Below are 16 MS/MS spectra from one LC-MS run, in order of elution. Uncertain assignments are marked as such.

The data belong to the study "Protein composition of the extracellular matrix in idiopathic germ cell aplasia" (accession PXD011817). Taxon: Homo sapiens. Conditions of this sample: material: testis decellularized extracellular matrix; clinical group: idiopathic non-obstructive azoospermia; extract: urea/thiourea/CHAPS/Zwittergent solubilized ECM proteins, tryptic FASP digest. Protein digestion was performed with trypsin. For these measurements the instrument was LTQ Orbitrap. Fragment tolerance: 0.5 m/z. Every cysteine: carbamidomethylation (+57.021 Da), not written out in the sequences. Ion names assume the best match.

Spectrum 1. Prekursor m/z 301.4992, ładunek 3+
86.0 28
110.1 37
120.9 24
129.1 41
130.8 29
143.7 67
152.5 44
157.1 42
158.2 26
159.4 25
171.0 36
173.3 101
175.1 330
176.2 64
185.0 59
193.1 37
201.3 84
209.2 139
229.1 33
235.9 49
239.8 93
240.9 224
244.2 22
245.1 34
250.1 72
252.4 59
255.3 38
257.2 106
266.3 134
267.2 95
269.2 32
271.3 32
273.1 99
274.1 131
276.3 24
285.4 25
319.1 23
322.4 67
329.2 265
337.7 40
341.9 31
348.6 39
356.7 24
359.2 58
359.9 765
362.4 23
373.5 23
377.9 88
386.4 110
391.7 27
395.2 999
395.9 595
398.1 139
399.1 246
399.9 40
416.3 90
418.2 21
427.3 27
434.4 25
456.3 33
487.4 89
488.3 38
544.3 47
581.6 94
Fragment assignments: {"y1+": 175.1, "y4++": 273.1, "y3+": 416.3, "b4+": 487.4, "b3+": 359.2, "y4+": 544.3, "b4+ iso1": 488.3}
Match: QETQQLR (60%)

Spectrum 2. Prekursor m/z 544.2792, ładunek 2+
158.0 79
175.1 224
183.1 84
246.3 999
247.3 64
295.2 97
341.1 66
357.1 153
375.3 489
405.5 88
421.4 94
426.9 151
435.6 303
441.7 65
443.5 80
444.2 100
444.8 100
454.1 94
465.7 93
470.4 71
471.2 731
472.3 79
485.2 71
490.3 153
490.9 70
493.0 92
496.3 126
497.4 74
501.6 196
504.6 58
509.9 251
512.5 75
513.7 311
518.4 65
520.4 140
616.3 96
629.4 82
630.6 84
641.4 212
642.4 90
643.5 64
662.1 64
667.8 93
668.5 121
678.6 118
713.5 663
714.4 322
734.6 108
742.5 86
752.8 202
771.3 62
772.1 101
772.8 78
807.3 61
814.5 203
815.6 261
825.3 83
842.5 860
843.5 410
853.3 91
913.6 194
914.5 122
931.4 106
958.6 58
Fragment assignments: {"y2+": 246.3, "b7+": 842.5, "b6+": 713.5, "y3+": 375.3, "b7+ iso1": 843.5, "b6+ iso1": 714.4, "y1+": 175.1, "a7+": 814.5, "b8+": 913.6, "y4+": 490.3, "b8+ iso1": 914.5, "y6-NH3+": 742.5, "b2-H2O+": 183.1}
Match: AEQLRDEAR (30%) or (carb)-EREALEAAR (5%)
Different peptides fit this precursor.

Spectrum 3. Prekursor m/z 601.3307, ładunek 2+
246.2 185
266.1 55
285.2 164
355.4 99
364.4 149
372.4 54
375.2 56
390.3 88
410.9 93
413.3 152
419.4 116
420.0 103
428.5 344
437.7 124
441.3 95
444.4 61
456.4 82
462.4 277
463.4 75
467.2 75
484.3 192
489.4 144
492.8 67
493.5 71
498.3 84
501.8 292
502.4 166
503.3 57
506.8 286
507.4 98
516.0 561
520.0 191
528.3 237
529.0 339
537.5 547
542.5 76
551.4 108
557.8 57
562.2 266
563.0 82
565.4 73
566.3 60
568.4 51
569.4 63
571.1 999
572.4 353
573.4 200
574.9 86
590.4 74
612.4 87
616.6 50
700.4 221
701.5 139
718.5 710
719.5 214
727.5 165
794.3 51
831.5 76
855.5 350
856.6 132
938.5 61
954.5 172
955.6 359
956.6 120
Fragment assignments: {"y6+": 718.5, "y7+": 855.5, "y7++": 428.5, "y6-H2O+": 700.4, "y6+ iso1": 719.5, "b4+": 484.3, "y2-H2O+": 285.2, "y4+": 489.4, "y7+ iso1": 856.6, "y9++": 551.4, "y3+": 390.3, "b5+": 612.4, "a4+": 456.4, "y5+": 590.4, "y3-H2O+": 372.4, "b7-H2O+": 794.3}
Match: (carb)-GVFHQTVSRK (85%)

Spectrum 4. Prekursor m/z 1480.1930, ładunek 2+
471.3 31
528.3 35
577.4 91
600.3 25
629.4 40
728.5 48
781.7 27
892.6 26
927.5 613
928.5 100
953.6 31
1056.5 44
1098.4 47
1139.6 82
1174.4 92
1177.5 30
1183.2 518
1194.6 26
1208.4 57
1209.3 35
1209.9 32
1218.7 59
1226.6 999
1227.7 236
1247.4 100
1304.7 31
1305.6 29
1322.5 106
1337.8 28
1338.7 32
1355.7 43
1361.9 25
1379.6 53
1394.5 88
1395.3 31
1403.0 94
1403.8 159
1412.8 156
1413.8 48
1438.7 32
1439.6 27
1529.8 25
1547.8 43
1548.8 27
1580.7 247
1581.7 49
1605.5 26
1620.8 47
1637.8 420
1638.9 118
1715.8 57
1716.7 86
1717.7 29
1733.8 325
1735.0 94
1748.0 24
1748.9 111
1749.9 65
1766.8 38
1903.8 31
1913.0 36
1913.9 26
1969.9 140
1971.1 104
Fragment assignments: {"y13+": 1226.6, "y10+": 927.5, "y25++": 1183.2, "y18+": 1637.8, "b20+": 1733.8, "y17+": 1580.7, "y13+ iso1": 1227.7, "y15+": 1412.8, "y21+": 1969.9, "y18+ iso1": 1638.9, "y19-NH3+": 1748.9, "b15+": 1322.5, "y21+ iso1": 1971.1, "y10+ iso1": 928.5, "y27++": 1247.4, "y31++": 1403.0, "b20+ iso1": 1735.0, "b8-H2O+": 577.4, "b20-NH3+": 1716.7, "y19-NH3+ iso1": 1749.9, "y26++": 1218.7, "b20-H2O+": 1715.8, "b16+": 1379.6, "y17+ iso1": 1581.7, "y15+ iso1": 1413.8, "y18-NH3+": 1620.8, "y11+": 1056.5, "y14+": 1355.7, "b18+": 1547.8, "y7+": 629.4, "y20+": 1913.0, "y6+": 528.3, "y14-NH3+": 1338.7, "b15-H2O+": 1304.7, "b22+": 1903.8, "y5+": 471.3, "b14-NH3+": 1177.5, "b20-NH3+ iso1": 1717.7, "b18+ iso1": 1548.8, "y20+ iso1": 1913.9, "b14+": 1194.6, "b18-H2O+": 1529.8, "y19-H2O+": 1748.0}
Match: GPP(ox)GAAGAP(ox)GPQGFQGPAGEP(ox)GEP(ox)GQTGPAGAR (70%)

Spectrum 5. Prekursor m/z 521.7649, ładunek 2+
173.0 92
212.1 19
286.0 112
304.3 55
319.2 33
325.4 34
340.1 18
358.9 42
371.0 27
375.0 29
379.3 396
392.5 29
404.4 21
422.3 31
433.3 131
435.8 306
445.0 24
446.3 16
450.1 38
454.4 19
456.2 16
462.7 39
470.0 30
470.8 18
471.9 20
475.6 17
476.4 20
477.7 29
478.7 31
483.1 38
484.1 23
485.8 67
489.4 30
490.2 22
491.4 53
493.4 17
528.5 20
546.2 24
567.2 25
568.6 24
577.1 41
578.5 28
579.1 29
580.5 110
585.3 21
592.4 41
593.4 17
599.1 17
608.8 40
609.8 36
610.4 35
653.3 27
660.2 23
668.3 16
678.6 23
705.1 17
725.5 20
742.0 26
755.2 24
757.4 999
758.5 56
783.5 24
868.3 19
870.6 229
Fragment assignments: {"y6+": 757.4, "y6++": 379.3, "y7++": 435.8, "y7+": 870.6, "y3+": 433.3, "b1+": 173.0, "y6+ iso1": 758.5, "y2+": 304.3, "b5-H2O+": 592.4, "b5+": 610.4}
Match: (carb)-ELPNIEER (90%)

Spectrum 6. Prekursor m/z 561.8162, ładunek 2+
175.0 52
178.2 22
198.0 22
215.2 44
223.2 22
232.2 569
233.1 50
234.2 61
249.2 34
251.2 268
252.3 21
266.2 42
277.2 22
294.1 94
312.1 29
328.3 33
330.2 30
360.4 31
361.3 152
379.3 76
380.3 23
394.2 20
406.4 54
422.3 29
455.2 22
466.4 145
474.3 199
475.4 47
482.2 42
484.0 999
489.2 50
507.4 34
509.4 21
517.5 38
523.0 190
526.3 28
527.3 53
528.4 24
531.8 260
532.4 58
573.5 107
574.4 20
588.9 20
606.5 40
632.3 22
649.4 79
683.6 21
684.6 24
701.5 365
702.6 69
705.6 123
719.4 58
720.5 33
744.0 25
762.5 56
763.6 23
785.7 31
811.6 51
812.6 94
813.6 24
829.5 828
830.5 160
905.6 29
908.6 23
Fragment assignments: {"y7++": 484.0, "y6+": 829.5, "y5+": 701.5, "y3+": 474.3, "y6+ iso1": 830.5, "y2+": 361.3, "y4+": 573.5, "b2+": 294.1, "y6-NH3+": 812.6, "b5+": 649.4, "y5+ iso1": 702.6, "b6+": 762.5, "y3+ iso1": 475.4, "a2+": 266.2, "b3+": 422.3, "y6-NH3+ iso1": 813.6, "b6+ iso1": 763.6, "b5-NH3+": 632.3, "y4+ iso1": 574.4, "a3+": 394.2}
Match: (carb)-LHQQVLWR (85%)

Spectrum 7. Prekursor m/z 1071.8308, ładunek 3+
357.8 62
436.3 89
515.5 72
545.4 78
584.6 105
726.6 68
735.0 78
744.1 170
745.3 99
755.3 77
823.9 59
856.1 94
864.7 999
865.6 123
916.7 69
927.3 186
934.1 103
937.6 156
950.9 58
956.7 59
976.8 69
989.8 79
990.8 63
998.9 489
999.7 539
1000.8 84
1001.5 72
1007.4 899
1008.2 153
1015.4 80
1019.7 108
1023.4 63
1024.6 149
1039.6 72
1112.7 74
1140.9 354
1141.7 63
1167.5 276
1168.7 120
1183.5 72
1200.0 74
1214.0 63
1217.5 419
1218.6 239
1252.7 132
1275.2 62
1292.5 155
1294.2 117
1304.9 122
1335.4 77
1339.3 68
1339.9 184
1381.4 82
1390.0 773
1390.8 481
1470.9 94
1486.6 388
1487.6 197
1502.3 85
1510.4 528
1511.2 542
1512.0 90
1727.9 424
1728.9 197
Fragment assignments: none
Match: no peptide assigned

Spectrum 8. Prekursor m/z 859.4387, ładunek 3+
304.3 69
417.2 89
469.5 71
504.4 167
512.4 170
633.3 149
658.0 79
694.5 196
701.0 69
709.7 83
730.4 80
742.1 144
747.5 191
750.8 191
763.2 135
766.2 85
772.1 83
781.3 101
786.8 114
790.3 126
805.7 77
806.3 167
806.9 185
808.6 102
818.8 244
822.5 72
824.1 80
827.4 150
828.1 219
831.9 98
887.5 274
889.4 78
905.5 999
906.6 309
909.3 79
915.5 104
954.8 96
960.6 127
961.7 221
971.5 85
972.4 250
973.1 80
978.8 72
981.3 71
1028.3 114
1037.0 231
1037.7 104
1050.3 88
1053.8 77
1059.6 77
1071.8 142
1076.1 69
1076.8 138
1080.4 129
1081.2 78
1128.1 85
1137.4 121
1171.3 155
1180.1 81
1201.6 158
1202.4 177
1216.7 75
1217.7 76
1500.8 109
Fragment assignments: {"y8+": 905.5, "y8+ iso1": 906.6, "y8-H2O+": 887.5, "b17++": 972.4, "b18++": 1037.0, "b12++ or b6-H2O+": 694.5, "y6+": 747.5, "b13++": 750.8, "b4+": 512.4, "y4+": 504.4, "b10+ or b21++": 1201.6, "y5+": 633.3, "b13-H2O++": 742.1, "b19-H2O++": 1071.8, "y9+": 1076.8, "b19++": 1080.4, "b20++": 1137.4, "b18-H2O++": 1028.3, "b13+": 1500.8, "b16++": 915.5, "y3+": 417.2, "b20-H2O++": 1128.1, "y6-NH3+": 730.4, "y9-NH3+": 1059.6, "y2+": 304.3}
Match: RQVQSLTCEVDALK(carb)GTNESLER (90%)

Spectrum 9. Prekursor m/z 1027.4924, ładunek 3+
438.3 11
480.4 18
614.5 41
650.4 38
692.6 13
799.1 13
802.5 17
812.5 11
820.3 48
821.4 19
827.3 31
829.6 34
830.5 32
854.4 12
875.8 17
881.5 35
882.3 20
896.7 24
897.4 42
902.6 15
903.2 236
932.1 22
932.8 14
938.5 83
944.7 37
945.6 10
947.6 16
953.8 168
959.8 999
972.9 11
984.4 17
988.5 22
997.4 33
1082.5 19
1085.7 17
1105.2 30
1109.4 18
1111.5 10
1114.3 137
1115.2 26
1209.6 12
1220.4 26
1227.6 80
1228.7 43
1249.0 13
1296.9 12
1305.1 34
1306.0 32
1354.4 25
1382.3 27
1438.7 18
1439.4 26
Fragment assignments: {"y29+++": 959.8, "y27+++": 903.2, "y29-H2O+++": 953.8, "y22++": 1114.3, "y11+": 1227.6, "y11+ iso1": 1228.7, "y11++": 614.5, "y26++": 1305.1, "y7+": 829.6, "y16++": 827.3, "y22-H2O++": 1105.2, "y28++": 1382.3}
Match: GFP(ox)GPPGP(ox)DGLP(ox)GSM(ox)GPP(ox)GTPSVDHGFLVTR (15%) or GFP(ox)GP(ox)PGPDGLP(ox)GSM(ox)GPP(ox)GTPSVDHGFLVTR (10%)
The fragments leave the site open.

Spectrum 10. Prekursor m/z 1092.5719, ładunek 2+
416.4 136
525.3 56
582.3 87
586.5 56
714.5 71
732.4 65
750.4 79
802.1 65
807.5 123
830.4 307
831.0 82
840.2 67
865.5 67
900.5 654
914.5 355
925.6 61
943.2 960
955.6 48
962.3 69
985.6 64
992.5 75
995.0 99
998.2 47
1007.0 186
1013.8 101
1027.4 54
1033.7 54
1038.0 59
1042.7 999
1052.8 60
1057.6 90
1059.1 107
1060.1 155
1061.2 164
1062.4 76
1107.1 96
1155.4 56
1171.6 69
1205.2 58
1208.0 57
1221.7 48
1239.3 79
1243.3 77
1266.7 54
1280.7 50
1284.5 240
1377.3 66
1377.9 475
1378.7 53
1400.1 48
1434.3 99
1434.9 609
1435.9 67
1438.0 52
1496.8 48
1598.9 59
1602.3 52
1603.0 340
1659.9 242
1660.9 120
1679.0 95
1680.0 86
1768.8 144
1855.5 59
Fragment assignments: {"y23++": 1042.7, "y21++": 943.2, "y9+": 900.5, "y15+": 1434.9, "y14+": 1377.9, "y20++": 914.5, "y17+": 1603.0, "y18++": 830.4, "y18+": 1659.9, "b15+": 1284.5, "y22++": 1007.0, "b20+": 1768.8, "y4+": 416.4, "b10+": 807.5, "y18+ iso1": 1660.9, "y10+": 1013.8, "b7+": 582.3, "b9+": 750.4, "y7+": 714.5, "b14+": 1171.6, "y15+ iso1": 1435.9, "b9-H2O+": 732.4, "y17++": 802.1, "b18+": 1598.9, "y6+": 586.5, "b6+": 525.3, "b15-H2O+": 1266.7, "y14+ iso1": 1378.7, "y13+": 1280.7}
Match: (carb)-GAQGPAGPAGPPGLIGEQGISGPR (80%)

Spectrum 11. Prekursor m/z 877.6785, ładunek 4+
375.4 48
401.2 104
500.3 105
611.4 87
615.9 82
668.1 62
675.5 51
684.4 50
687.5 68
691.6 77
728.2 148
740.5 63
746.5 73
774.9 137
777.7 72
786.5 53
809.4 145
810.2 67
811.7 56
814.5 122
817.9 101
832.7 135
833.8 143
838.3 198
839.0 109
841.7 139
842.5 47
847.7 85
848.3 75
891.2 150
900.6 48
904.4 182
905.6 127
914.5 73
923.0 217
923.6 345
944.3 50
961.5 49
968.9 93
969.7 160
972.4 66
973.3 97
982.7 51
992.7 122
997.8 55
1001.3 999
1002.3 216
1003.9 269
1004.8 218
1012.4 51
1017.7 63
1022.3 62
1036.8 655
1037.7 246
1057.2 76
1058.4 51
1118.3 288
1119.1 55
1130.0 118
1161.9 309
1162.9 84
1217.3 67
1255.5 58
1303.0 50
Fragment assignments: {"y17++": 1001.3, "y18++ or y27+++": 1036.8, "y20++": 1161.9, "y19++": 1118.3, "y26+++": 1003.9, "y15++": 923.0, "b7+": 904.4, "y13++": 809.4, "y20+++": 774.9, "b15++": 832.7, "b4+": 500.3, "b3+": 401.2, "y5+": 611.4, "y15+++ or y10++": 615.9, "y16++": 972.4, "y6+": 740.5, "b11-H2O+": 1255.5, "y11++": 684.4, "y3+": 375.4}
Match: (carb)-DELVKFEPGQSYAGVVQYSHSQM(ox)QEHVSLR (80%)

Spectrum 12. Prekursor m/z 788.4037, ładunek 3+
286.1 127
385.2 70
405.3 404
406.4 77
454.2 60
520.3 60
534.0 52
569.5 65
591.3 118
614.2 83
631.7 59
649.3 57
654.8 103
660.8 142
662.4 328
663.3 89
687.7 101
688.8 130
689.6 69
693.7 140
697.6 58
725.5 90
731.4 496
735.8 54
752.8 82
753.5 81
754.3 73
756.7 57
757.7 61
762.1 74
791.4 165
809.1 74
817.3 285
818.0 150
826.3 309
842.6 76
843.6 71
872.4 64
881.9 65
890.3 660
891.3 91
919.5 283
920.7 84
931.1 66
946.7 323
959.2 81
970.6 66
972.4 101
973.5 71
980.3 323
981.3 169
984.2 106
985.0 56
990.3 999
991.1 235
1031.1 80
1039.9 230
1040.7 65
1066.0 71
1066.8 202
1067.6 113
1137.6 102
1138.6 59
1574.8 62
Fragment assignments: {"y17++": 990.3, "y15++": 890.3, "y19+++": 731.4, "y3+": 405.3, "y6+": 662.4, "y16++": 946.7, "b17++": 980.3, "y14++": 826.3, "y8+": 919.5, "y18++": 1039.9, "y9+": 1066.8, "y7+": 791.4, "y17+++": 660.8, "y18+++": 693.7, "y5+": 591.3, "y9+ iso1": 1067.6, "y10+": 1137.6, "b18+++ or y18-H2O+++": 687.7, "y6+ iso1": 663.3, "y8+ iso1": 920.7, "b10++": 614.2, "y13-H2O++": 752.8, "y3+ iso1": 406.4, "b14-H2O++": 842.6, "y13++": 762.1, "b3+": 385.2, "b8+": 970.6, "y10++": 569.5, "b4-H2O+": 454.2, "y4+": 520.3, "y10+ iso1": 1138.6, "y12++": 697.6, "b11++": 649.3, "y9++": 534.0}
Match: (carb)-ELVSLKQEQQAFKEAADTER (85%)

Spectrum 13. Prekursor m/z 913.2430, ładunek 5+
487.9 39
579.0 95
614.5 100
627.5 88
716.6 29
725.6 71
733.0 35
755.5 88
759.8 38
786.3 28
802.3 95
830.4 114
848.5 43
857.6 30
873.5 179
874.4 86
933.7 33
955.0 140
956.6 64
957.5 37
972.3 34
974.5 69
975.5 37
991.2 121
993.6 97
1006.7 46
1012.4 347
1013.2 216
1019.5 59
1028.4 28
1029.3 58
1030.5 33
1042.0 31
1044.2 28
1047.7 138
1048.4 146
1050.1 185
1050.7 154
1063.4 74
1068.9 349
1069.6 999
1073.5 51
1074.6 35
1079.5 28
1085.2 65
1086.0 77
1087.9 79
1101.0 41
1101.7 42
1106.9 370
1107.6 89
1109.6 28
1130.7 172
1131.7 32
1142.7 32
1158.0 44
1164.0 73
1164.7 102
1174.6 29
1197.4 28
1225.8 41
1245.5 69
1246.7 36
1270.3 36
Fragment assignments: {"y28+++": 1106.9, "y27+++": 1068.9, "y25+++": 1012.4, "y26+++": 1050.1, "b7+": 873.5, "y24+++": 993.6, "y6+": 755.5, "y5+": 627.5, "b7+ iso1": 874.4, "b11+": 1245.5, "b8+": 974.5, "b9+": 1073.5, "y9+": 1101.7, "b8+ iso1": 975.5, "b11+ iso1": 1246.7, "b9+ iso1": 1074.6, "b10+": 1174.6}
Match: (carb)-ALCDRDVTVTAIGIGDM(ox)FHEKHESENLYSIACDKPQQVR (75%)

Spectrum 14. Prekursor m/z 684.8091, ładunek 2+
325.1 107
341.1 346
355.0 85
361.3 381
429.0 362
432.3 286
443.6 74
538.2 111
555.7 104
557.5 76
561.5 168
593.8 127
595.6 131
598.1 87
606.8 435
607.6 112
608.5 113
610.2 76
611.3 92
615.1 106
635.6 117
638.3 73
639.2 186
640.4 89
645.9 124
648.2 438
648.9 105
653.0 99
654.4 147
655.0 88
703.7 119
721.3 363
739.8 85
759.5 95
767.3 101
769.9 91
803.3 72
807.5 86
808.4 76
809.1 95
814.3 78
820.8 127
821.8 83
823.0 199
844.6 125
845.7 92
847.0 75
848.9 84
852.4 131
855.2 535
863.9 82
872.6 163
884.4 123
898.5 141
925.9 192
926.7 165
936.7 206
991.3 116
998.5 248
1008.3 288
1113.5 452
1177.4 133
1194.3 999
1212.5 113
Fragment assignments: {"y8+": 1113.5, "b5+": 648.2, "y9++": 606.8, "y2+": 361.3, "y5+": 721.3, "b8+": 1008.3, "y3+": 432.3, "y7+": 998.5, "y4+": 561.5, "b9-NH3+": 1177.4, "y6+": 884.4, "b8-NH3+": 991.3, "y9+": 1212.5, "y8++": 557.5}
Match: (carb)-LVDNYCEAWR (90%)

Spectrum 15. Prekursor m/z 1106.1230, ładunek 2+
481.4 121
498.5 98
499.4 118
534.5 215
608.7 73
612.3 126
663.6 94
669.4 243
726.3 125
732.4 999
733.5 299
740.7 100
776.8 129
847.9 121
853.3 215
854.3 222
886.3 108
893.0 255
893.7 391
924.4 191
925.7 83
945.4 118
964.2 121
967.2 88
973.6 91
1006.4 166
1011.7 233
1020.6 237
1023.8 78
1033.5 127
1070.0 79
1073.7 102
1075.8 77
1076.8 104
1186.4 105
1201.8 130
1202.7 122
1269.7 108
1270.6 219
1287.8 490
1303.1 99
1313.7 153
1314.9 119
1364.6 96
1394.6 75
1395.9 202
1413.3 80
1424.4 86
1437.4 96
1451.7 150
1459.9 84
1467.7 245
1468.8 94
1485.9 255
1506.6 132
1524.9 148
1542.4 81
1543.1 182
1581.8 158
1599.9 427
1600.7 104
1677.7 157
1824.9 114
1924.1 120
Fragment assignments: {"y12+": 1287.8, "y16+": 1599.9, "y14+": 1485.9, "y14-H2O+": 1467.7, "b6+": 669.4, "y20++": 1020.6, "y12-NH3+": 1270.6, "y4+": 534.5, "b9+": 924.4, "y16-H2O+": 1581.8, "y15-H2O+": 1524.9, "b5+": 612.3, "b7+": 726.3, "y19++": 964.2, "b4-H2O+": 481.4, "b19+": 1924.1, "b4+": 499.4, "b18+": 1824.9, "y12-H2O+": 1269.7, "y10+": 1076.8, "b14+": 1364.6, "y14-H2O+ iso1": 1468.8, "y5+": 663.6}
Match: (carb)-QLTLLGGPTPNTGAALEFVLR (90%)

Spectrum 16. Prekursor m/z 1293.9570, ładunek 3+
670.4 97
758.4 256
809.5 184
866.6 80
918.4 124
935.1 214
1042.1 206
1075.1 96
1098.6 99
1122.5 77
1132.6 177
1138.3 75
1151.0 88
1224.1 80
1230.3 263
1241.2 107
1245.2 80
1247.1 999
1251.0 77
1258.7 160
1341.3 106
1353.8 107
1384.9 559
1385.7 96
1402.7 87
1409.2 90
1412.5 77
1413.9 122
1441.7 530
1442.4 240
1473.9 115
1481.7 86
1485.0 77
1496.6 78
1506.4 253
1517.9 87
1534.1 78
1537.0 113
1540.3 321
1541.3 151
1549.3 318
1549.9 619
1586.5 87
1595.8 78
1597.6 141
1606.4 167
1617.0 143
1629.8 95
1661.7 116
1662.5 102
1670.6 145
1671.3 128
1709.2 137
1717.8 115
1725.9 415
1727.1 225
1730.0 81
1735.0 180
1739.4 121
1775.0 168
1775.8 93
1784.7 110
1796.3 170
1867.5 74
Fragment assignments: none
Match: none found